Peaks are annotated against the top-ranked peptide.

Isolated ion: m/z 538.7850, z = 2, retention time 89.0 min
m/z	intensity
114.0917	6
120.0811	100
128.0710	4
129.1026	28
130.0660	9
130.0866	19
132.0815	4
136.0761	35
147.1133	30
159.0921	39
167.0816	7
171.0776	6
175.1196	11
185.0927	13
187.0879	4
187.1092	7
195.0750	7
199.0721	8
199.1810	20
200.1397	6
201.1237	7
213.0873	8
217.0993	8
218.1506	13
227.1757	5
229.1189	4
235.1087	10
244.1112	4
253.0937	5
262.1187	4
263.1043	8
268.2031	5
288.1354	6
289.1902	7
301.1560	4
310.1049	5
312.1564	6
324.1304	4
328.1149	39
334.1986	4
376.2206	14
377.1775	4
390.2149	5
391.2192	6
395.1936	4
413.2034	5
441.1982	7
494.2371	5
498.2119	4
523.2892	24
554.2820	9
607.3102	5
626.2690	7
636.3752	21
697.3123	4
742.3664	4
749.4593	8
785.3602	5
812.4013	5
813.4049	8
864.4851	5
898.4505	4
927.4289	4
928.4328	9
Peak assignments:
| m/z | ion |
|---|---|
| 147.11 | y1 |
| 218.15 | y2 |
| 289.19 | y3 |
| 376.22 | y4 |
| 523.29 | y5 |
| 636.38 | y6 |
| 749.46 | y7 |
| 864.49 | y8 |
| 213.09 | b2 |
| 328.11 | b3 |
| 441.20 | b4 |
| 554.28 | b5 |
| 129.10 | y1-H2O |
| 130.09 | y1-NH3 |
| 200.14 | y2-H2O |
| 201.12 | y2-NH3 |
| 195.08 | b2-H2O |
| 310.10 | b3-H2O |
| 128.07 | a1 |
| 185.09 | a2 |
| 413.20 | a4 |
| 199.18 | internal LL-CO |
| 217.10 | internal FS-H2O |
| 227.18 | internal LL |
| 229.12 | internal DL |
| 235.11 | internal FS |
| 120.08 | immonium F |
Putative peptide: [Delta:H(2)C(2)]-EGDLLFSAAK - 90%
Mods: an acetaldehyde adduct on the N-terminus
Theoretical neutral mass: 1075.5550 Da
Explained intensity: 62%
Protein match: Eukaryotic translation initiation factor 3 subunit I (Q1HPW4)
Location: 21-30
Protein's organism: Bombyx mori
Measured neutral mass: 1075.555 Da
Order taken from the database: E1-G2

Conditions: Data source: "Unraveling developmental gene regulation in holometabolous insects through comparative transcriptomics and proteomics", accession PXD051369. Derived from Bombyx mori. Conditions of this sample: material: whole animal; time: pupa, day 3 post-pupation; stage: pupa. Protein digestion was performed with trypsin. Instrument: Orbitrap Exploris 480, HCD.